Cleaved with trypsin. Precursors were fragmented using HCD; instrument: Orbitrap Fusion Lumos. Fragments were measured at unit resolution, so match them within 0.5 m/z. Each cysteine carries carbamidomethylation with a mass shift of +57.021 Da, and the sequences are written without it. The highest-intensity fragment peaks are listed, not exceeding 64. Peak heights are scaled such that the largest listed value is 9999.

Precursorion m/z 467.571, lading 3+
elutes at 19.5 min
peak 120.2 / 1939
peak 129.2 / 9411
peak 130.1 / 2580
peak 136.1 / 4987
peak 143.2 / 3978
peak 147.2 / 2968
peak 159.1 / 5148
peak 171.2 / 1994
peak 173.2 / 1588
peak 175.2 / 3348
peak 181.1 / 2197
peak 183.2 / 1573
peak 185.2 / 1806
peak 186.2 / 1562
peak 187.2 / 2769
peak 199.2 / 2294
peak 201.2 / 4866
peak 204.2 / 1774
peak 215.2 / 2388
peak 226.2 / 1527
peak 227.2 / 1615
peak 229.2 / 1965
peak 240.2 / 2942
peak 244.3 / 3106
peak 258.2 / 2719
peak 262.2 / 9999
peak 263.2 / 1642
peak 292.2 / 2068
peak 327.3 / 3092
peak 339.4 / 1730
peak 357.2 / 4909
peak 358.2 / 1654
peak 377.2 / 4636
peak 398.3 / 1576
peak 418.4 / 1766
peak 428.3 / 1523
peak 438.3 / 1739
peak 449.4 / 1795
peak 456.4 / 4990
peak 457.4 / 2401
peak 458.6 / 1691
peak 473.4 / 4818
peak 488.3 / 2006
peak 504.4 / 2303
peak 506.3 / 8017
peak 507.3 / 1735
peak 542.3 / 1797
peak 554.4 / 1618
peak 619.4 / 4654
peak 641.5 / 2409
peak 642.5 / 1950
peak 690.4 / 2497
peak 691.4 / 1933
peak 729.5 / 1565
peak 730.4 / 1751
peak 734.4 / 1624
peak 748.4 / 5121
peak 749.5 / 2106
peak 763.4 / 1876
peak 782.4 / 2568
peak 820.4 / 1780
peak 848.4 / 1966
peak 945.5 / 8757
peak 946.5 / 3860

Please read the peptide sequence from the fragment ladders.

The precursor's neutral mass is 1399.691 Da, given m/z 467.571 and charge 3+.

The y-ion series, read from the C-terminus, with a start of 19.018 (water plus a proton):
y1 175.2: +156.2 = R
y2 262.2: +87.0 = S
y3 377.2: +115.0 = D
y4 506.3: +129.1 = E
y5 619.4: +113.1 = L/I
y6 734.4: +115.0 = D
y? 848.4: +114.0 = maybe N, or G + G
y? 945.5: +97.1 = P
Going from the last y ion to the whole peptide (MH+): 455.2 = a gap (residues unknown)

b ladder as read from the N-terminus, with a proton (1.007) as the base:
b2 229.2: +228.2 = tentatively D + L/I, or E + V, or M + P, or N + N, order unknown
b3 357.2: +128.0 = K/Q
b4 456.4: +99.2 = V
b? 782.4: +326.0 = maybe Y + Y

So far the sequence reads {228.2}(K/Q)VP{114.0}DLEDSR, with masses in place of the unread parts. L stands for leucine or isoleucine, which have the same mass.

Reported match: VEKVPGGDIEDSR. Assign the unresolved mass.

Gap 228.2 -> VE (228.111)
Gap 114.0 -> GG (114.043)
The peptide's calculated mass is 1399.694 Da.

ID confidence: almost certain
Marked peaks:
| m/z | ion |
|---|---|
| 175.2 | y1 |
| 201.2 | a2 |
| 229.2 | b2 |
| 262.2 | y2 |
| 357.2 | b3 |
| 358.2 | b3 iso1 |
| 377.2 | y3 |
| 438.3 | b4-H2O |
| 456.4 | b4 |
| 473.4 | y9^2+ |
| 506.3 | y4 |
| 507.3 | y4 iso1 |
| 619.4 | y5 |
| 734.4 | y6 |
| 782.4 | b8 |
| 848.4 | y8 |
| 945.5 | y9 |
| 946.5 | y9 iso1 |